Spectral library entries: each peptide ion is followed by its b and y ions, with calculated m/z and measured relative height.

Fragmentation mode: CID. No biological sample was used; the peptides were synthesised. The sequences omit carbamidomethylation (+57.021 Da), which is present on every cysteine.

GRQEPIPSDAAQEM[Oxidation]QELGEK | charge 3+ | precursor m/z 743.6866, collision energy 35
276.155	2	y2
284.646	1	b5^2
333.177	9	y3
341.188	3	b6^2
342.188	3	b3
352.185	23	y6^2
389.714	1	b7^2
425.702	4	y7^2
433.230	3	b8^2
446.261	10	y4
471.231	11	b4
490.743	5	b9^2
526.262	17	b10^2
554.253	6	y9^2
561.781	14	b11^2
568.284	2	b5
575.304	5	y5
589.772	8	y10^2
625.810	19	b12^2
681.368	33	b6
682.804	14	y12^2
690.331	34	b13^2
703.362	9	y6
726.320	75	y13^2
763.849	4	b14^2
774.846	31	y14^2
778.421	1	b7
827.878	6	b15^2
831.388	3	y15^2
850.398	8	y7
865.453	2	b8
879.914	2	y16^2
892.399	12	b16^2
944.436	3	y17^2
948.941	31	b17^2
977.452	2	b18^2
979.440	11	y8
980.480	12	b9
1041.974	13	b19^2
1051.517	100	b10
1107.499	7	y9
1122.554	4	b11
1178.536	3	y10
1250.612	2	b12

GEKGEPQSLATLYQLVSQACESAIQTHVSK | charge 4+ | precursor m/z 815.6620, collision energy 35
315.166	2	b3
350.193	1	y6^2
363.674	1	b7^2
463.733	4	b9^2
470.272	2	y4
485.769	2	y9^2
499.251	8	b10^2
501.230	10	b5
548.939	1	y15^3
550.291	6	y10^2
571.320	3	y5
586.633	2	y16^3
598.283	6	b6
606.317	17	b12^2
629.319	2	y17^3
630.306	5	y11^2
665.825	10	y12^2
683.674	6	y18^3
687.849	7	b13^2
699.378	6	y6
721.369	12	y19^3
726.342	8	b7
729.854	22	y13^2
751.878	13	b14^2
755.051	6	y20^3
773.370	56	y14^2
778.730	3	y21^3
808.420	1	b15^2
822.904	8	y15^2
845.435	2	y23^3
857.954	7	b16^2
879.446	42	y16^2
883.500	3	y8
888.122	2	y24^3
901.470	9	b17^2
920.473	12	y25^3
926.458	6	b9
943.475	43	y17^2
963.487	2	y26^3
965.499	6	b18^2
970.532	6	y9
976.478	5	b27^3
982.494	3	y27^3
997.495	6	b10
1001.018	3	b19^2
1009.501	3	b28^3
1025.007	100	y18^2
1038.512	4	b29^3
1068.206	2	y29^3
1081.033	3	b20^2
1081.549	17	y19^2
1098.543	3	b11
1099.574	4	y10
1132.073	23	y20^2
1167.592	16	y21^2
1211.627	4	b12
1224.589	2	b23^2
1259.605	3	y11
1267.650	3	y23^2
1330.642	2	y12
1331.679	1	y24^2

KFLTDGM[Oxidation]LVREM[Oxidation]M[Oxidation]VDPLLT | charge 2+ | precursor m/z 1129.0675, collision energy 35
443.286	17	y4
558.313	3	y5
605.329	24	b5
727.363	1	b12^2
800.880	2	b13^2
804.417	2	y7
809.386	2	b7
850.414	8	b14^2
907.928	87	b15^2
922.470	2	b8
934.944	1	y16^2
951.453	2	y8
956.454	2	b16^2
991.486	3	y17^2
1012.996	33	b17^2
1021.539	8	b9
1065.020	44	y18^2
1069.538	100	b18^2
1080.495	1	y9
1177.640	3	b10
1236.596	7	y10
1306.682	3	b11
1335.665	2	y11
1448.749	1	y12
1453.718	2	b12
1652.806	13	y14
1699.822	5	b14
1814.849	18	b15

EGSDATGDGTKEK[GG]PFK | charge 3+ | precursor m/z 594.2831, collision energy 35
391.234	6	y3
445.758	1	y6^2
524.793	18	y8^2
582.306	82	y9^2
610.817	58	y10^2
633.372	1	y4
661.341	100	y11^2
696.859	38	y12^2
754.373	8	y13^2
762.414	2	y5
797.889	5	y14^2